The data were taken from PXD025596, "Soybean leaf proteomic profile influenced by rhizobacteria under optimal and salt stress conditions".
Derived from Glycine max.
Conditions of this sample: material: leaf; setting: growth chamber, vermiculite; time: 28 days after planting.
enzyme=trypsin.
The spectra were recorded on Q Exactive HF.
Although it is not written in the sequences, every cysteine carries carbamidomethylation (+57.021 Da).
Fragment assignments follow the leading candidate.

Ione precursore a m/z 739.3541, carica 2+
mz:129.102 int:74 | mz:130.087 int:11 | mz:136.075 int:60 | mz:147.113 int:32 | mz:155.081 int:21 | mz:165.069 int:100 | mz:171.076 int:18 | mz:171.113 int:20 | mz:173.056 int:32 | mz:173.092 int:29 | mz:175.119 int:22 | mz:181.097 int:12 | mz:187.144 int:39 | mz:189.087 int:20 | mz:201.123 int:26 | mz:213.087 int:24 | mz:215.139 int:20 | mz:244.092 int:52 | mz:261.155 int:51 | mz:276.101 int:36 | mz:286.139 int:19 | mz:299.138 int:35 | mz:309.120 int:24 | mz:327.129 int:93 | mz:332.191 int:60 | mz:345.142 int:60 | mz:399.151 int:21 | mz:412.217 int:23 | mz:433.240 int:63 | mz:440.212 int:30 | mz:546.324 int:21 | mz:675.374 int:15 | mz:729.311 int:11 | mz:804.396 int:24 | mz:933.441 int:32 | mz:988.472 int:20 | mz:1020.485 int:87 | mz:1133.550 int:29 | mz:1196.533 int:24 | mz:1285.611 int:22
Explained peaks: 147.113 y1, 261.155 y2, 332.191 y3, 433.240 y4, 546.324 y5, 675.374 y6, 804.396 y7, 933.441 y8, 1020.485 y9, 1133.550 y10, 173.056 b2, 244.092 b3, 345.142 b4, 129.102 y1-H2O, 130.087 y1-NH3, 327.129 b4-H2O, 440.212 b5-H2O, 155.081 internal AT-H2O, 173.092 internal AT, 187.144 internal TL-CO, 201.123 internal LS, 215.139 internal TL
Possible identities: {"GDATLSEEELTANK": "99%"}
Mods: none | Formula: C60H100N16O27 | Error: -0.5 ppm | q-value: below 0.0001 | Stretches of unproven order: G1-D2